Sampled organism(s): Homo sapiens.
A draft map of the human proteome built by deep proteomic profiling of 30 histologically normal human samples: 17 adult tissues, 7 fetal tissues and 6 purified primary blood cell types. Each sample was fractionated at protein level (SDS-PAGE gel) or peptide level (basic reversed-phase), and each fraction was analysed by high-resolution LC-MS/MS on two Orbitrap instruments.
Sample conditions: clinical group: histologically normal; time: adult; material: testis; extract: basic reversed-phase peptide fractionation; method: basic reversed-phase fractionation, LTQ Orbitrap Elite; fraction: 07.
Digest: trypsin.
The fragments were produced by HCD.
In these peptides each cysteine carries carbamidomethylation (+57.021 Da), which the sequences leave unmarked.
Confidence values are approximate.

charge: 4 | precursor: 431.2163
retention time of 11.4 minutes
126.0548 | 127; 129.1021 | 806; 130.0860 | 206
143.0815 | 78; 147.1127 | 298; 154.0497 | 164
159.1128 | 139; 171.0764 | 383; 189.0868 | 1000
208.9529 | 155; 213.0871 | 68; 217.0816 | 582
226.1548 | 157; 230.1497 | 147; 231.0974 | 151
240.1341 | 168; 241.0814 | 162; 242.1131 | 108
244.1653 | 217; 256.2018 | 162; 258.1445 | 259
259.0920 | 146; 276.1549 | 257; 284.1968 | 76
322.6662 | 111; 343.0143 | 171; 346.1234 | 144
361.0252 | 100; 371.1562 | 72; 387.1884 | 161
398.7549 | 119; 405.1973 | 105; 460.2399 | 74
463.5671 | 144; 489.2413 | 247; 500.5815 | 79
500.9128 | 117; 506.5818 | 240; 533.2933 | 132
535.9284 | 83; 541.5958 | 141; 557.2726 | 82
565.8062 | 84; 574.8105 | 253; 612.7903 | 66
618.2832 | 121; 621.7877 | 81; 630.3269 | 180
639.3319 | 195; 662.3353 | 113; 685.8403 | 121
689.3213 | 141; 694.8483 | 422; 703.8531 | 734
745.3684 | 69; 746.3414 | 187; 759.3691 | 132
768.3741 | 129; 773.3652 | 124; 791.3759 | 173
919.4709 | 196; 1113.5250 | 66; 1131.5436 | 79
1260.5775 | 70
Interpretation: VSEEETKKEEKEEK
Conf.: 0.99
Modified residues: none
Formula: C71H120N18O31
Theoretical neutral mass: 1720.8367 Da
Taxon: Homo sapiens
Precursor neutral mass: 1720.836 Da
Peak labels:
| m/z | ion |
|---|---|
| 129.1021 | y1-H2O |
| 703.8531 | y11++ |
| 694.8483 | y11-H2O++ |
| 147.1127 | y1 |
| 258.1445 | y2-H2O |
| 276.1549 | y2 |
| 574.8105 | y9++ |
| 130.0860 | y1-NH3 |
| 919.4709 | y7 |
| 639.3319 | y10++ |
| 630.3269 | y10-H2O++ |
| 791.3759 | y6 |
| 387.1884 | y3-H2O |
| 346.1234 | internal-SEE |
| 541.5958 | y13+++ |
| 159.1128 | a2 |
| 759.3691 | y12-H2O++ |
| 533.2933 | y4 |
| 768.3741 | y12++ |
| 773.3652 | y6-H2O |
| 662.3353 | y5 |
| 322.6662 | y5-H2O++ |
| 405.1973 | y3 |
| 565.8062 | y9-H2O++ |
| 460.2399 | y7++ |